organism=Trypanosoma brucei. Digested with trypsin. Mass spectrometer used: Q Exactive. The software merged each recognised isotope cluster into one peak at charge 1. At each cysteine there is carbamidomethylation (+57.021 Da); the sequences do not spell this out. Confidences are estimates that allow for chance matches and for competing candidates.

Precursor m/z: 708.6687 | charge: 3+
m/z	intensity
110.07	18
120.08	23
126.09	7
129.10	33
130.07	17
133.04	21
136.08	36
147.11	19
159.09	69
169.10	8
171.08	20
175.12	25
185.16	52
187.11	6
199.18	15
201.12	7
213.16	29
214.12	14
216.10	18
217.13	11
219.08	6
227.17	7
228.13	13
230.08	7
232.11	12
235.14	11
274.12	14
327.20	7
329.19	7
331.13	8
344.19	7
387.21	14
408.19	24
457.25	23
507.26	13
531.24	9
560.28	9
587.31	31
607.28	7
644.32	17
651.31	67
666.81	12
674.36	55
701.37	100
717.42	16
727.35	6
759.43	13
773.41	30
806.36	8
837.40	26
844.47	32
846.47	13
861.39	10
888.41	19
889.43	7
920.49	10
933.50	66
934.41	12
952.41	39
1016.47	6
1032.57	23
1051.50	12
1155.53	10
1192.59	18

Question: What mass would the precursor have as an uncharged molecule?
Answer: Multiplying (m/z − 1.00728) by 3 gives a neutral mass of 2122.984 Da.

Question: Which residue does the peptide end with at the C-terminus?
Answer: Lysine, i.e. K.

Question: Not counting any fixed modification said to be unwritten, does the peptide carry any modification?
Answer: Yes, report oxidation on M18.

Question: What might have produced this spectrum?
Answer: IVNTTDVTDNVDWGSVNM[+15.9949]K, 99%

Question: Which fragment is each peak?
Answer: 129.10 y1-H2O | 147.11 y1 | 159.09 immonium W | 185.16 a2 | 213.16 b2 | 327.20 b3 | 331.13 int TDN | 344.19 y3-CH4SO | 408.19 y3 | 507.26 y4 | 587.31 y6-CH4SO | 644.32 b6 | 651.31 y6 | 837.40 y7 | 934.41 y8-H2O | 952.41 y8 | 1051.50 y9